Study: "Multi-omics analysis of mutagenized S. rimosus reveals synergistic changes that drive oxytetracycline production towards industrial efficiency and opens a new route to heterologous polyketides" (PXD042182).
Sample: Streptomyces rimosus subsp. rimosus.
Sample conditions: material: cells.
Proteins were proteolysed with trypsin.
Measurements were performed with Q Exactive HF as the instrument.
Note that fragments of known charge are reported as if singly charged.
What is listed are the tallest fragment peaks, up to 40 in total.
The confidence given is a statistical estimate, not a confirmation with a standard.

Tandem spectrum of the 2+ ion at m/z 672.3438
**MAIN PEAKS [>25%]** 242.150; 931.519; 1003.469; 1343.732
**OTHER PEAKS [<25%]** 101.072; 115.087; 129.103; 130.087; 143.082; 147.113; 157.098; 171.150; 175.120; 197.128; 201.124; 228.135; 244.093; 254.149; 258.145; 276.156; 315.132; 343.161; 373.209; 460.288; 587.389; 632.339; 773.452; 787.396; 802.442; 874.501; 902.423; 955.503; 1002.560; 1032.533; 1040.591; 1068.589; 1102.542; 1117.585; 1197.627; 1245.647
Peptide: AAVVTDDPDALTR - 99%
PTMs: none
Molecular formula: C56H94N16O22
Monoisotopic mass: 1342.6729 Da
Cleavages seen: 7 of 12
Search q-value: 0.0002
Precursor neutral mass: 1342.673 Da
Order not fixed by the main ion series: D7-D9, A10-T12
Peak labels:
175.120 y1
460.288 y4
787.396 y7
902.423 y8
1003.469 y9
1102.542 y10
143.082 b2
242.150 b3
115.087 a2